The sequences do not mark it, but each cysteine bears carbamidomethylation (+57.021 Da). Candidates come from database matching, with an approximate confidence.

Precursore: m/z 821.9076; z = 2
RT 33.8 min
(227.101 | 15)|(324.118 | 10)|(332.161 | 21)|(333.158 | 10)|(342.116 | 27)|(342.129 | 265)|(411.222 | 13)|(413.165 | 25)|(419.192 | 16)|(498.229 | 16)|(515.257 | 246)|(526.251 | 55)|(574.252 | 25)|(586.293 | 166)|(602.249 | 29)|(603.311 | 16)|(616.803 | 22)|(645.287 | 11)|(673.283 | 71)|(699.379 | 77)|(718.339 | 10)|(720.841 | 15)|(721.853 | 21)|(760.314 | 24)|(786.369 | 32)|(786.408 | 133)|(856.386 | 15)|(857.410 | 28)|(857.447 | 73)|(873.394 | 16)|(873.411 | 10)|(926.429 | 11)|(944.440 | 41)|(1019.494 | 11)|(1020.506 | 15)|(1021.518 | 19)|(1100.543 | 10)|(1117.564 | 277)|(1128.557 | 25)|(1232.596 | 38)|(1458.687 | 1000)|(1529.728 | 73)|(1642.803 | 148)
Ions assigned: 515.257 -> y4, 586.293 -> y5, 699.379 -> y6, 786.408 -> y7, 857.447 -> y8, 1020.506 -> y9, 1117.564 -> y10, 1232.596 -> y11, 616.803 -> y11²⁺, 1458.687 -> y13, 1529.728 -> y14, 411.222 -> b4, 526.251 -> b5, 786.369 -> b7, 857.410 -> b8, 944.440 -> b9, 1128.557 -> b11, 498.229 -> y4-NH3, 1100.543 -> y10-NH3, 720.841 -> y13-H2O²⁺, 926.429 -> b9-H2O, 1642.803 -> p, 227.101 -> internal PE, 324.118 -> internal PED-H2O, 332.161 -> internal PYA, 342.129 -> internal PED, 413.165 -> internal APED, 419.192 -> internal PYAS, 602.249 -> internal PEDPY, 603.311 -> internal PYASLA, 673.283 -> internal PEDPYA, 1021.518 -> y9+i
Match: LAPEDPYASLAPQDR (prob. 99%)
Elemental formula: C72H111N19O25; Theoretical neutral mass: 1641.7999 Da; Matched intensity: 94%; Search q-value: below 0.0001; Source protein: Zn-dependent protease family protein (CCNA_00311, A0A0H3C495); Protein positions: 87-101; Organism: Caulobacter vibrioides; Observed mass: 1641.801 Da; Stretches of unproven order: P3-E4, P12-R15

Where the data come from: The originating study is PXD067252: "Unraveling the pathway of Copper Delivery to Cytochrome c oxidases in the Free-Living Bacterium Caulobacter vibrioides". Biological source: Caulobacter vibrioides NA1000. Sample conditions: strain: NA1000; material: whole cells. The proteins had been digested by trypsin. MS/MS acquired on timsTOF Pro.